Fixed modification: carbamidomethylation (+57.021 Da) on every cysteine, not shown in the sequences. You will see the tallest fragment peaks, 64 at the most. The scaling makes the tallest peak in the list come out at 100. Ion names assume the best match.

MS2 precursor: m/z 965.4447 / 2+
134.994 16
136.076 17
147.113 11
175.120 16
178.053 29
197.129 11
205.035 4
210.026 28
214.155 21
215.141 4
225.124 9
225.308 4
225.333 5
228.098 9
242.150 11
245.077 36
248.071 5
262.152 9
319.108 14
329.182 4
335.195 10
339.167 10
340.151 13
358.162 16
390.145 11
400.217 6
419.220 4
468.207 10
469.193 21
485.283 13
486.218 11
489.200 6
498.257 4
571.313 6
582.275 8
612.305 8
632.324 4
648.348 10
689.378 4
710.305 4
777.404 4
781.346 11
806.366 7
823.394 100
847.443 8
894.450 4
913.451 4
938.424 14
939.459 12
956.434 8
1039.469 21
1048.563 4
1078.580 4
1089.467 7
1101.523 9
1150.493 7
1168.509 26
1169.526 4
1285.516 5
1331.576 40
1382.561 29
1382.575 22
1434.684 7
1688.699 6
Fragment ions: 136.076 Imm-Y, 147.113 y1, 214.155 a2, 225.124 b2-NH3, 242.150 b2, 245.077 int DE, 329.182 a3, 335.195 y3, 339.167 b3-H2O, 340.151 b3-NH3, 358.162 int LDE, 468.207 b4-H2O, 469.193 b4-NH3, 486.218 b4, 498.257 y4, 582.275 b5-NH3, 612.305 y5, 806.366 y7-NH3, 823.394 y7, 938.424 y8, 956.434 precursor-H2O 2+, 1039.469 y9, 1089.467 b9-H2O, 1150.493 y10-H2O, 1168.509 y10, 1331.576 y11
Potential peptides:
  QLDELYETDPNNYTSK | 0.90
Molecular formula: C83H124N20O33
Calculated monoisotopic mass: 1928.8640 Da
Precursor mass error: +5.6 ppm
Matched intensity: 56%
From protein: Activator of stress genes 1 (ASG1, P40467)
Measured neutral mass: 1928.875 Da
Residues the ladder does not order: Q1-L2, D3-E4, P10-N11, T14-S15

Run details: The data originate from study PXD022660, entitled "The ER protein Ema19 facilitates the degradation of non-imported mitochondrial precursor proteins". Organisms in this study: Chlamydomonas reinhardtii and Saccharomyces cerevisiae. Proteins were digested with trypsin. The peptides were measured on Q Exactive HF. Fragment peaks have been charge-reduced to 1+ wherever their charge could be determined.